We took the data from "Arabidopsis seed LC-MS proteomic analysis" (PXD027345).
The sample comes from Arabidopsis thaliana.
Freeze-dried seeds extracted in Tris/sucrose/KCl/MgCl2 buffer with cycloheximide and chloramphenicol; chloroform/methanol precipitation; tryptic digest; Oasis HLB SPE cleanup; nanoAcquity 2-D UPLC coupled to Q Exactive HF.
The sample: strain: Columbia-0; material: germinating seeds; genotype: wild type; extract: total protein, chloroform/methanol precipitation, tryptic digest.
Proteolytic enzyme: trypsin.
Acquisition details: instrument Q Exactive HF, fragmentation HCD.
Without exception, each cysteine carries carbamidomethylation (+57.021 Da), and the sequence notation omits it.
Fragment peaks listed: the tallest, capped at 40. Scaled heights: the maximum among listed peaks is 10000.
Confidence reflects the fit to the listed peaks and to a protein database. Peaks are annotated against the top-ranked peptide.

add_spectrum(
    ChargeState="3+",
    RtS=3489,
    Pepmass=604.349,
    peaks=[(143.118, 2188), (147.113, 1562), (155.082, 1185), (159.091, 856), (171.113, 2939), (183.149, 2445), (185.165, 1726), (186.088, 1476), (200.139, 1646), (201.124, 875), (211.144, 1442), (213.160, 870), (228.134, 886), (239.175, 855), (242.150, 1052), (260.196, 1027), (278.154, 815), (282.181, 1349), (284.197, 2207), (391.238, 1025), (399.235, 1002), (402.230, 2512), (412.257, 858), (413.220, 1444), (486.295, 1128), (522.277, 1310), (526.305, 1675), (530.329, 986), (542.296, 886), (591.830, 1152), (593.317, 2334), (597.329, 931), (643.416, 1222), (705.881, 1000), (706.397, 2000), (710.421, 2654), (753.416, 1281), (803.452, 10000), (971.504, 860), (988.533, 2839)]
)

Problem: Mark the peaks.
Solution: y7 (803.452), b2 (171.113), y9 (988.533), b9 (710.421), y7 2+ (402.230), internal-PL-CO (183.149), y5 (593.317), b3 (284.197), a2 (143.118), y6 (706.397), internal-PLAML (526.305), y1 (147.113), internal-GQ (186.088), internal-PLAM (413.220), internal-PL (211.144), internal-PLA (282.181), y4 (522.277), internal-LGA (242.150), y3 (391.238), internal-GGI (228.134), y9-NH3 (971.504), y2 (278.154)

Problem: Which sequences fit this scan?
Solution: VAILGAAGGIGQPLAMLMK [almost certain]

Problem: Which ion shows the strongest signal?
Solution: m/z 803.452: y7, the last 7 residues (PLAMLMK), charge 1+.